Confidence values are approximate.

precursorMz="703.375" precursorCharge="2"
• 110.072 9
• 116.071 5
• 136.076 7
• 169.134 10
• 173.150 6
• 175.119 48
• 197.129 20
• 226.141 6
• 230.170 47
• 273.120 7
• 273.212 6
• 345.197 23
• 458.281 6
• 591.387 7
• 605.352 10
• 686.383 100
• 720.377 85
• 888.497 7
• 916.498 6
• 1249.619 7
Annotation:
169.13	PV-CO internal
175.12	y1
197.13	PV internal
230.17	whole tag
273.12	y2-NH3
345.20	b1
458.28	b2
605.35	b3
686.38	y6
720.38	b4
888.50	a6
916.50	b6
First choice: (+229.16)-DLFDPVISDR
Reliability: almost certain
PTMs: a TMT 6/10/11-plex tag on the N-terminus | Chemical formula: C60[13C]4H101N14[15N]O20 | Calculated mass: 1404.7452 Da | Intensity explained: 87% | Bonds covered: 6 of 9 | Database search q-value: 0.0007 | Source protein: creatine kinase (ckma, A2BHA3) | Location: 87-96 | Species: Danio rerio | Precursor neutral mass: 1404.735 Da

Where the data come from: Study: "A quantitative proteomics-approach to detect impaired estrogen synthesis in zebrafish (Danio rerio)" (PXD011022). In terms of species, the sample is from Danio rerio. Conditions of this sample: material: liver; time: 21 days exposure. The peptides result from digestion with trypsin. Instrument of acquisition: Q Exactive.